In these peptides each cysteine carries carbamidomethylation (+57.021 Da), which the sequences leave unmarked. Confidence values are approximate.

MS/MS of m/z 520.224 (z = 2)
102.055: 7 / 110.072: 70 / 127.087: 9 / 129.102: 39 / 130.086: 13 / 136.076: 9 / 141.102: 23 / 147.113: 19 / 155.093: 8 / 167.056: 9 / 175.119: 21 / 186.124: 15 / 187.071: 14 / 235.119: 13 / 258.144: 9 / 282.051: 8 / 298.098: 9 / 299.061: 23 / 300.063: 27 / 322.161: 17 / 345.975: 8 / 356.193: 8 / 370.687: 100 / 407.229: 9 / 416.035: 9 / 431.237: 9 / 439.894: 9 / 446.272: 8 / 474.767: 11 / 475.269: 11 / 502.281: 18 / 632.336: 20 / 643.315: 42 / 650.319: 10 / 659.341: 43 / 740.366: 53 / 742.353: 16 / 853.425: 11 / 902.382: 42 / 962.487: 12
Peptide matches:
  HCQEFYR | fairly confident, 95%
PTMs: only the fixed ones
Monoisotopic mass: 1038.4341 Da
Matched intensity: 22%
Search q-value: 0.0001
Species: Mus musculus
Measured neutral mass: 1038.433 Da
Stretches of unproven order: Q3-Y6
Ions assigned:
110.072  H immonium
902.382  y6
175.119  y1
742.353  y5
136.076  Y immonium
298.098  b2
102.055  E immonium

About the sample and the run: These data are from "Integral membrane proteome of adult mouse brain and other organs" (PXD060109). The sample was taken from Mus musculus. The protease used was trypsin.